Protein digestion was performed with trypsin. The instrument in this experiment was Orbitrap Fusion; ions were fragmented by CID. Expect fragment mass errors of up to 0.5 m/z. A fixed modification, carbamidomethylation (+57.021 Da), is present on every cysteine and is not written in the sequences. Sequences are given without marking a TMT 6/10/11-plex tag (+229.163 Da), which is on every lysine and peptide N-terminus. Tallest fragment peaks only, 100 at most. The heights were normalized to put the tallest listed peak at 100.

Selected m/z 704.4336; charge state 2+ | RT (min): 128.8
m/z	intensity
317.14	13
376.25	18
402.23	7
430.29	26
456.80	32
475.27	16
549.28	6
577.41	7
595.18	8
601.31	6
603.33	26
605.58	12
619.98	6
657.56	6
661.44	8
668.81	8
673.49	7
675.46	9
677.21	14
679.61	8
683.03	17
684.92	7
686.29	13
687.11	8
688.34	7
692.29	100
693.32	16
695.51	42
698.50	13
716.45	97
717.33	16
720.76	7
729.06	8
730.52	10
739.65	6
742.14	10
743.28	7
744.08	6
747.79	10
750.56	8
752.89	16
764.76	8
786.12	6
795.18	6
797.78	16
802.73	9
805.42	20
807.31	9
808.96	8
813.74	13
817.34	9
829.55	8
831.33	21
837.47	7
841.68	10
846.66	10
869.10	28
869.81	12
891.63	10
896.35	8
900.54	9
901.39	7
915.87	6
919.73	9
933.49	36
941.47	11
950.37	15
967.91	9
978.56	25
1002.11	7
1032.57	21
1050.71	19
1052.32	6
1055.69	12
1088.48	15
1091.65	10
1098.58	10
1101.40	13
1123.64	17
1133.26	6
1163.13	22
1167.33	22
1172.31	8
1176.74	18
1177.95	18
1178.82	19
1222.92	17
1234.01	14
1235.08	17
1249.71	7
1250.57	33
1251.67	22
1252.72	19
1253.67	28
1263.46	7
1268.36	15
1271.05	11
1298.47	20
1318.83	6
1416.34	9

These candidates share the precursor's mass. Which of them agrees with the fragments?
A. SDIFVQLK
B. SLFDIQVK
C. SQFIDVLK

SLFDIQVK, listed as B.

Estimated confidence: 99%
Annotation:
317.14 b1+
376.25 y1+
402.23 a2+
430.29 b2+
475.27 y2+
549.28 a3+
577.41 b3+
603.33 y3+
692.29 b4+
693.32 b4+ 13C
695.51 precursor-H2O++
716.45 y4+
717.33 y4+ 13C
805.42 b5+
933.49 b6+
978.56 y6+
1032.57 b7+
1091.65 y7+